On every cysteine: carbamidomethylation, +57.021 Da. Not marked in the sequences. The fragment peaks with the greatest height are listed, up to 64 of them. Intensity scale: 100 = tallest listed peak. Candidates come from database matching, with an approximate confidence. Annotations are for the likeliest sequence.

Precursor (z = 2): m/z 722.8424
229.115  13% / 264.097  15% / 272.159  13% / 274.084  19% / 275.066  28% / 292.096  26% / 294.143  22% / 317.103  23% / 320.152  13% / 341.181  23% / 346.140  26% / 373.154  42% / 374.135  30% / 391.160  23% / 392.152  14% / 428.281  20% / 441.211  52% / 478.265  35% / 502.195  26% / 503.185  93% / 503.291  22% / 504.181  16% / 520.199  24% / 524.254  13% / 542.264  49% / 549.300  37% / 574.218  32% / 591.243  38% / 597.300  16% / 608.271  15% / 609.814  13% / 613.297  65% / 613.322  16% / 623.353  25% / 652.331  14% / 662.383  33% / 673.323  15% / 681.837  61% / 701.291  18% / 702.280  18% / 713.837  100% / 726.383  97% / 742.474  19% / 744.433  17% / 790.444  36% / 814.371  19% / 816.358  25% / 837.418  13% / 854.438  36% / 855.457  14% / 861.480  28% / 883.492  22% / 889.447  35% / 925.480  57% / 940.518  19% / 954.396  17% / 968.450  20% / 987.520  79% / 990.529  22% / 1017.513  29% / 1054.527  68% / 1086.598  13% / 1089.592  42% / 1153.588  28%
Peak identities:
m/z 713.837: precursor-H2O^2+
m/z 726.383: y6
m/z 503.185: b4-NH3
m/z 1054.527: y9
m/z 613.297: y5
m/z 925.480: y8
m/z 441.211: y3
m/z 542.264: y4
m/z 373.154: b3-H2O
m/z 1089.592: y10-CH4SO
m/z 591.243: b5
m/z 549.300: y5-CH4SO
m/z 790.444: y7-CH4SO
m/z 854.438: y7
m/z 478.265: y4-CH4SO
m/z 662.383: y6-CH4SO
m/z 574.218: b5-NH3
m/z 374.135: b3-NH3
m/z 1153.588: y10
m/z 861.480: y8-CH4SO
m/z 275.066: b2-NH3
m/z 502.195: b4-H2O
m/z 292.096: b2
m/z 520.199: b4
m/z 391.160: b3
m/z 990.529: y9-CH4SO
m/z 294.143: y2
m/z 274.084: b2-H2O
m/z 814.371: b7-H2O
m/z 701.291: b6-H2O
m/z 702.280: b6-NH3
m/z 264.097: a2
m/z 837.418: y7-NH3
m/z 524.254: y4-H2O
Leading candidate: QM[+31.9898]VEAQLATFM[+15.9949]K
ID confidence: fairly high
Molecular formula: C61H101N15O21S2; Intensity explained: 66%; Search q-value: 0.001; Order taken from the database: Q1-M2, M11-K12

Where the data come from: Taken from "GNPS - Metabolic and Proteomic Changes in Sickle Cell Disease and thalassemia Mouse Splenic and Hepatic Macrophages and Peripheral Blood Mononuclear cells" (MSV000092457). Sample: Mus musculus. Recorded for this sample: material: spleen macrophages; health: beta-thalassemia; genotype: Hbbth3/+ (heterozygous beta1/beta2 globin deletion). Digestion was done with trypsin. Data were collected on timsTOF Pro 2.